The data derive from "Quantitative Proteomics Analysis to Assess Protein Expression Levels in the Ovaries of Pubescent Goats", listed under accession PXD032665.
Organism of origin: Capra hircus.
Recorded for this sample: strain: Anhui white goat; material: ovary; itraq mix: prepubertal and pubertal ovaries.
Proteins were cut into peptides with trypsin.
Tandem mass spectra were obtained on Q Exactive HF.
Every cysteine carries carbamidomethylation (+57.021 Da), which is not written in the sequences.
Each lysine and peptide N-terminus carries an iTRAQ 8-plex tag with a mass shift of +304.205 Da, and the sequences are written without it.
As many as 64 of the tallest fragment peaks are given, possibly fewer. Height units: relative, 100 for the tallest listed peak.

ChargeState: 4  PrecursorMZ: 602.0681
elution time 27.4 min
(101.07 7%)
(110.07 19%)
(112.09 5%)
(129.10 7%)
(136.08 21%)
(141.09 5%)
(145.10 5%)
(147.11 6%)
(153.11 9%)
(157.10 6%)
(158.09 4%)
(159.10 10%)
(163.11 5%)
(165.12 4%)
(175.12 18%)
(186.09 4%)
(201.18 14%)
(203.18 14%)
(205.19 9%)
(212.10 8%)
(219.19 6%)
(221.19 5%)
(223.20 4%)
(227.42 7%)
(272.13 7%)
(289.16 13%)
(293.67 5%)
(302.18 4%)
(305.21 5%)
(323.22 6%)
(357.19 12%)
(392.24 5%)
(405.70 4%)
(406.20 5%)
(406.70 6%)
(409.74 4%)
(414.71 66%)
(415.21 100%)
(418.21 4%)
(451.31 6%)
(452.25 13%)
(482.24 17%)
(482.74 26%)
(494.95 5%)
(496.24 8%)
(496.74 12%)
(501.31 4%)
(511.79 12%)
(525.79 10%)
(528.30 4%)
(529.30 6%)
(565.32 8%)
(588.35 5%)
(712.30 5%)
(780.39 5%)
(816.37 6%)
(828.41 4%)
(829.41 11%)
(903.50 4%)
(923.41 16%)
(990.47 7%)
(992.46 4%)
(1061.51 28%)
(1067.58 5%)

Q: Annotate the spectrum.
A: 175.12 (y_1); 289.16 (y_2); 418.21 (y_3); 712.30 (y_5); 923.41 (y_7); 780.39 (y_10(2+)); 903.50 (b_5); 452.25 (b_5(2+)); 525.79 (b_6(2+)); 494.95 (b_7(3+)); 565.32 (b_9(3+)); 158.09 (y_1-17); 272.13 (y_2-17); 101.07 (immonium Q); 112.09 (immonium R-17); 136.08 (immonium Y)

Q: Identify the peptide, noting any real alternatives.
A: RQQEGFKPNYMENR [99%]